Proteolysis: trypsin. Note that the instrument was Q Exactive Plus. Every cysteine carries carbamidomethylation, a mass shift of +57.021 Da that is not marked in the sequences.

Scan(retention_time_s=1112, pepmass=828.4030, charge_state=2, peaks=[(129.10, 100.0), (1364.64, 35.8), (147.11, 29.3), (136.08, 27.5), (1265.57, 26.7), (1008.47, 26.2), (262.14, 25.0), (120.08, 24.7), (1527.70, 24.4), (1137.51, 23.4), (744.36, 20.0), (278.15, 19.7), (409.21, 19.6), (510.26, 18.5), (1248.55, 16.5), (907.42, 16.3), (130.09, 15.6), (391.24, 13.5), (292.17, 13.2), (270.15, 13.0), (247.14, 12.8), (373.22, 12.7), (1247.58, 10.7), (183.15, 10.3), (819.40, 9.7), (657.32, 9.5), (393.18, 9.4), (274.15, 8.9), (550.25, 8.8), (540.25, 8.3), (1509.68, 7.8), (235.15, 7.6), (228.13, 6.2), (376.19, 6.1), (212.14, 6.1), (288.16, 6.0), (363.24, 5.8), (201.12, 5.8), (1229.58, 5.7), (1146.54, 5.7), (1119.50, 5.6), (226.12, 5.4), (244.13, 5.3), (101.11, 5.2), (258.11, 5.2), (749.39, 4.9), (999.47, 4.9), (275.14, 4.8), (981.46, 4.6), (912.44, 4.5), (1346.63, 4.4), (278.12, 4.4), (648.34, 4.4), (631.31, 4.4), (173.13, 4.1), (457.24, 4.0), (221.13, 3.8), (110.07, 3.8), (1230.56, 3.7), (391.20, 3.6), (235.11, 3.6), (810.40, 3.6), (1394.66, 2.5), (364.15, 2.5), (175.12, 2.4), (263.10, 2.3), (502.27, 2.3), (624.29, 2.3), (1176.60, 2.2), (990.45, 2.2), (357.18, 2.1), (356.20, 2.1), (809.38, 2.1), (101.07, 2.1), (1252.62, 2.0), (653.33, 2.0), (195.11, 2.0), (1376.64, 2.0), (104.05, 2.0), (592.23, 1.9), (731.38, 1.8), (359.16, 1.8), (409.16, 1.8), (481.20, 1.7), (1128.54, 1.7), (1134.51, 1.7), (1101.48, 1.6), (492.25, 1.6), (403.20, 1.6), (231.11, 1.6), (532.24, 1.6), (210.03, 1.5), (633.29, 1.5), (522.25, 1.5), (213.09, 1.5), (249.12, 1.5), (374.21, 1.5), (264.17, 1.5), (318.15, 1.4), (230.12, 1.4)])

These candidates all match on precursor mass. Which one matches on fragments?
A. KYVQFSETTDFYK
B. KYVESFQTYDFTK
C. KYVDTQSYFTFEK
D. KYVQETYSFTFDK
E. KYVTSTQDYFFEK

(D)
Matched ions (b and y): 13 for A, 11 for B, 8 for C, 23 for D and 8 for E.

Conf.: 99%
Peak annotations: 147.11 y1; 262.14 y2; 409.21 y3; 510.26 y4; 657.32 y5; 744.36 y6; 907.42 y7; 1008.47 y8; 1137.51 y9; 1265.57 y10; 633.29 y10(2+); 1364.64 y11; 1527.70 y12; 292.17 b2; 391.24 b3; 648.34 b5; 749.39 b6; 912.44 b7; 999.47 b8; 1146.54 b9; 1247.58 b10; 1394.66 b11; 1509.68 b12; 129.10 y1-H2O; 130.09 y1-NH3; 244.13 y2-H2O; 391.20 y3-H2O; 492.25 y4-H2O; 990.45 y8-H2O; 1119.50 y9-H2O; 1248.55 y10-NH3; 1346.63 y11-H2O; 274.15 b2-H2O; 275.14 b2-NH3; 373.22 b3-H2O; 502.27 b4-NH3; 631.31 b5-NH3; 731.38 b6-H2O; 981.46 b8-H2O; 1128.54 b9-H2O; 1229.58 b10-H2O; 1230.56 b10-NH3; 1376.64 b11-H2O; 101.11 a1; 264.17 a2; 363.24 a3; 819.40 p-H2O(2+); 221.13 internal FT-CO; 228.13 internal VQ; 230.12 internal QE-CO; 231.11 internal FT-H2O; 235.11 internal SF; 249.12 internal FT; 258.11 internal QE; 263.10 internal FD; 357.18 internal VQE; 359.16 internal QET; 364.15 internal TFD; 101.07 imm. Q; 120.08 imm. F; 136.08 imm. Y